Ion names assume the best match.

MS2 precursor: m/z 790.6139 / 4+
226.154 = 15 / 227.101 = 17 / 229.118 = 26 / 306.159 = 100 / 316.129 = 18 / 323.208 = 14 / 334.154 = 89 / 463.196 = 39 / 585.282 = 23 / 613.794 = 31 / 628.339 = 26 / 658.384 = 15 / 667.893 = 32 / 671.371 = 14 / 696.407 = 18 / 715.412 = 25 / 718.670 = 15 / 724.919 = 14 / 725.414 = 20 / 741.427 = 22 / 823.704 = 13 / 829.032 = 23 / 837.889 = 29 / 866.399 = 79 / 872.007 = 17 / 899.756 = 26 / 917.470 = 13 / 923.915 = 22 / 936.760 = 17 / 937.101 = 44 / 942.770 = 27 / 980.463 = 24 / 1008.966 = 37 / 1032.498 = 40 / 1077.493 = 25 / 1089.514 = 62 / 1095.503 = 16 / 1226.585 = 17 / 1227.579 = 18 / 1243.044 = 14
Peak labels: 715.41 (y5), 917.47 (y7 +SD), 1032.50 (y8 +D), 1089.51 (y9 +G), 1226.59 (y10 +H), 613.79 (y10^2+), 866.40 (y15^2+), 923.92 (y16^2+ +D), 980.46 (y17^2+ +I), 1008.97 (y18^2+ +G), 1077.49 (y19^2+ +H), 718.67 (y19^3+), 1243.04 (y22^2+ +SDE), 829.03 (y22^3+), 899.76 (y24^3+ +VI), 942.77 (y25^3+ +E), 334.15 (b2 +FW), 463.20 (b3 +E), 306.16 (a2), 229.12 (int(EV)), 316.13 (int(WE)), 1227.58 (y10 isotope)
Suggested sequence: FWEVISDEHGIDPTGSYHGDSDLQLE(+57.02)R
Probability: 0.50
Alternatives: FWEVISDEHGIDPTGSYHGDSD(+57.02)LQLER, 0.20
The fragments leave the site open.
Neutral mass: 3158.426 Da

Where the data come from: Organism: Mus musculus. Conditions of this sample: strain: C57BL/6; material: forebrain; time: postnatal day 0; genotype: Mettl14 conditional knockout (Nestin-Cre); treatment: Ythdf2 antibody pull-down; extract: co-immunoprecipitation, in-gel digest. Peptides were generated by digestion with trypsin. The instrument was Q Exactive Plus, and the fragmentation method was HCD.